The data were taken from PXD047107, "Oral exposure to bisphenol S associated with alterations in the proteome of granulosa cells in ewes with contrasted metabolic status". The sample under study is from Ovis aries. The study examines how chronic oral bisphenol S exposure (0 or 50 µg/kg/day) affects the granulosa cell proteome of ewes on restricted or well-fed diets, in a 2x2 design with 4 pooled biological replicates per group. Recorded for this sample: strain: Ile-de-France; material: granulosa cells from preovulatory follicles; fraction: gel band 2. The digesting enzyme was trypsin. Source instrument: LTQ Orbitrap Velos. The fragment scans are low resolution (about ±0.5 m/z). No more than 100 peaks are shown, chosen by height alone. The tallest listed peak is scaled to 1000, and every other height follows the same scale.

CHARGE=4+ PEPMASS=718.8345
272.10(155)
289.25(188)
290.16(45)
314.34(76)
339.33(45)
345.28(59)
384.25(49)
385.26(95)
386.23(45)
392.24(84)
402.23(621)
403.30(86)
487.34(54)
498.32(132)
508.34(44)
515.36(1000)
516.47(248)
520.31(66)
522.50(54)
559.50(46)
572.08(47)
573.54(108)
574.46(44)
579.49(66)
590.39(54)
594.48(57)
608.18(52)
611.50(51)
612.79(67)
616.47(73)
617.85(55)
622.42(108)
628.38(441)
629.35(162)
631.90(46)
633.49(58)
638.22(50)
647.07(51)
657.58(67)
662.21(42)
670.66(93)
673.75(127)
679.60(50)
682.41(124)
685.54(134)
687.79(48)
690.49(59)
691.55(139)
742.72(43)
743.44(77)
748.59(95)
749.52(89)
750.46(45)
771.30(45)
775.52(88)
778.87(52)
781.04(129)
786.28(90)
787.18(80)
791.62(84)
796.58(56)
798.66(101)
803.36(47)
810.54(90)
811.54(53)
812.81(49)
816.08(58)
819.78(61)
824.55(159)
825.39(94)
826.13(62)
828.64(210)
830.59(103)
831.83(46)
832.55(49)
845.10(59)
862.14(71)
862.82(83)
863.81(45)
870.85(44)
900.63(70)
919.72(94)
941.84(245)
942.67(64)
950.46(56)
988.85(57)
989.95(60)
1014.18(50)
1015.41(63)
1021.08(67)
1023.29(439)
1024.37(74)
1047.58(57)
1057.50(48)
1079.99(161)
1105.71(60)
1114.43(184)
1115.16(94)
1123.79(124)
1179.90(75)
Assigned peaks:
289.25: y2 +NR
402.23: y3 +L
515.36: y4 +I
628.38: y5 +L
828.64: y7 +LS
862.82: y14++
941.84: b15++
1023.29: b16++ +Y
682.41: b16+++
824.55: b20+++
272.10: y2-NH3
385.26: y3-NH3
498.32: y4-NH3
810.54: y7-H2O or b13-H2O++
403.30: y3 iso1
516.47: y4 iso1
629.35: y5 iso1
Match: C(+57.02)C(+57.02)TKPESERMPC(+57.02)TEDYLSLILNR
P(correct): 0.75
Runners-up: C(+57.02)C(+57.02)AKPESERM(+15.99)PC(+71.04)TEDYLSLILNR [0.10]
Different peptides fit this precursor.